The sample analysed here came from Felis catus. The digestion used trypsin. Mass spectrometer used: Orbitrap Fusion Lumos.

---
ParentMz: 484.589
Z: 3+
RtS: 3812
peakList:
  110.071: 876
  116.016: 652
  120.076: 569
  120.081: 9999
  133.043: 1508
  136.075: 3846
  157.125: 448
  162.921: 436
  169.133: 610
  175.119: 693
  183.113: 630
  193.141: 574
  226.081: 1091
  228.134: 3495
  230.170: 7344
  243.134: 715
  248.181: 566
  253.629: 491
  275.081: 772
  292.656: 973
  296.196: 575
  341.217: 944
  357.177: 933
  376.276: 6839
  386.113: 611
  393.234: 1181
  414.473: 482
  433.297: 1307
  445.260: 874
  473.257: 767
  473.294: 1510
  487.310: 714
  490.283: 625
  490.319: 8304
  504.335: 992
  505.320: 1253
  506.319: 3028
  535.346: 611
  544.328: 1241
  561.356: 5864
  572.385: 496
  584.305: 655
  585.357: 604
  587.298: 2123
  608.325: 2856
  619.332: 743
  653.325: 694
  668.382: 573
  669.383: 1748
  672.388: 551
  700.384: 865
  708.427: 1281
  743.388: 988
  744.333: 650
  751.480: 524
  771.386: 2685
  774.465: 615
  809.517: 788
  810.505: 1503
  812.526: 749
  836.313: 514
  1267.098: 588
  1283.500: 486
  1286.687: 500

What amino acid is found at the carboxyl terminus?
Lysine (K).

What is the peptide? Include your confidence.
* INIENC[Carbamidomethyl]FANK[TMT6plex], probability 99%

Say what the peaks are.
376.276 y1, 490.319 y2, 561.356 y3, 708.427 y4, 228.134 b2, 341.217 b3, 584.305 b5, 744.333 b6, 473.294 y2-NH3, 544.328 y3-NH3, 243.134 internal-IE, 275.081 internal-NC[Carbamidomethyl], 357.177 internal-NIE, 120.081 imm. F, 133.043 imm. C(cam), 230.170 tag ion

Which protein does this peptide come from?
Pregnancy zone protein-like (PZP, A0ABI7YCX2), residues 556 to 565.